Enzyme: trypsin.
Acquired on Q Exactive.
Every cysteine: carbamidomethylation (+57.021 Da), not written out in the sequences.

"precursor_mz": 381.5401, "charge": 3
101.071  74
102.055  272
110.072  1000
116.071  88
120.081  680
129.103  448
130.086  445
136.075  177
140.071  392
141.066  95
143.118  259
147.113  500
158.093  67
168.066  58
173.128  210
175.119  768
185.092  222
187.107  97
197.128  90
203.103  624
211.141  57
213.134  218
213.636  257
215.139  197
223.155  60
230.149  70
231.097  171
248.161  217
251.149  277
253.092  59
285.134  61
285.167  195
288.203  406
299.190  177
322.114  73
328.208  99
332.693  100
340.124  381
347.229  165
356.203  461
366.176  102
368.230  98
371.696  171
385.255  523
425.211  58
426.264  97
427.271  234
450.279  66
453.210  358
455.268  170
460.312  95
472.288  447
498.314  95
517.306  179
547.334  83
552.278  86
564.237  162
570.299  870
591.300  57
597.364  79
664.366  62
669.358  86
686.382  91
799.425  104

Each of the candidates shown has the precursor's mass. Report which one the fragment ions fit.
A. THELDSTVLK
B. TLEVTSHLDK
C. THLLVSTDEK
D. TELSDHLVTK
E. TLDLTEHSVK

D, peptide TELSDHLVTK. Matches among the b and y ions: 2 for A, 3 for B, 1 for C, 8 for D and 2 for E.

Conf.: 0.99
Fragment ions:
147.113  y1 +K
248.161  y2 +T
347.229  y3 +V
460.312  y4 +L
597.364  y5 +H
299.190  y5²⁺
799.425  y7 +SD
231.097  b2 +TE
129.103  y1-H2O
130.086  y1-NH3
230.149  y2-H2O
116.071  y2-NH3²⁺
203.103  a2
322.114  internal SDH-H2O
340.124  internal SDH
366.176  internal DHL
453.210  internal LSDH
102.055  E immonium
110.072  H immonium